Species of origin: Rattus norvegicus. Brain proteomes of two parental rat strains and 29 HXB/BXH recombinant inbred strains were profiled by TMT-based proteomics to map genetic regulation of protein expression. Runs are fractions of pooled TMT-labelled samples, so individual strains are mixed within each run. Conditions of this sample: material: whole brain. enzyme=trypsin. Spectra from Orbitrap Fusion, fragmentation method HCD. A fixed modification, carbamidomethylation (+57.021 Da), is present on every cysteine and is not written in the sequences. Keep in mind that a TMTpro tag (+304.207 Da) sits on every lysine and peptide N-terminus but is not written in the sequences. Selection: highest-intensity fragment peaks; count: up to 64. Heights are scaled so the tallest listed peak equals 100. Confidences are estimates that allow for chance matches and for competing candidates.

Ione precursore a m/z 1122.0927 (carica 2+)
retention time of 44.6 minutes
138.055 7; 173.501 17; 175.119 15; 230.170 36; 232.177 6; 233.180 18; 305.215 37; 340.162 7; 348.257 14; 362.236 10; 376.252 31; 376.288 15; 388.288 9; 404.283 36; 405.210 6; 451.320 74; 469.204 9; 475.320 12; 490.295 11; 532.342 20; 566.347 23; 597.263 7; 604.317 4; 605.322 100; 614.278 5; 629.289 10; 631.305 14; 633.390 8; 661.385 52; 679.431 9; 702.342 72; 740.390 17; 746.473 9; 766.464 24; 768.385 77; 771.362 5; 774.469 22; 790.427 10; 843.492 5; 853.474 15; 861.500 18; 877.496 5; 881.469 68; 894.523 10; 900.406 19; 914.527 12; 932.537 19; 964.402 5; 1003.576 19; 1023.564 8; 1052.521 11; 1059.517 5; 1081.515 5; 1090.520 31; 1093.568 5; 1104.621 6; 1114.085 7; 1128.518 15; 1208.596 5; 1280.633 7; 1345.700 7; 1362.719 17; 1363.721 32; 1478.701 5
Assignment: ANDYLPNQEQSLDK
P(correct): 99%
Cleavages seen: 11 of 13 | From protein: FERM, ARHGEF and pleckstrin domain-containing protein 2 (Farp2, D3ZFK8) | Precursor neutral mass: 2242.171 Da | Order not fixed by the main ion series: P6-Q8
Ions assigned:
| m/z | ion |
|---|---|
| 605.322 | b3 |
| 768.385 | b4 |
| 451.320 | y1 |
| 881.469 | b5 |
| 305.215 | intact tag |
| 376.252 | b1 |
| 766.464 | y4 |
| 566.347 | y2 |
| 1362.719 | y9 |
| 740.390 | a4 |
| 853.474 | a5 |
| 348.257 | a1 |
| 490.295 | b2 |
| 894.523 | y5 |
| 679.431 | y3 |
| 469.204 | int PNQE |
| 1023.564 | y6 |
| 1345.700 | y9-17 |
| 340.162 | int PNQ |
| 597.263 | int PNQEQ |
| 877.496 | y5-17 |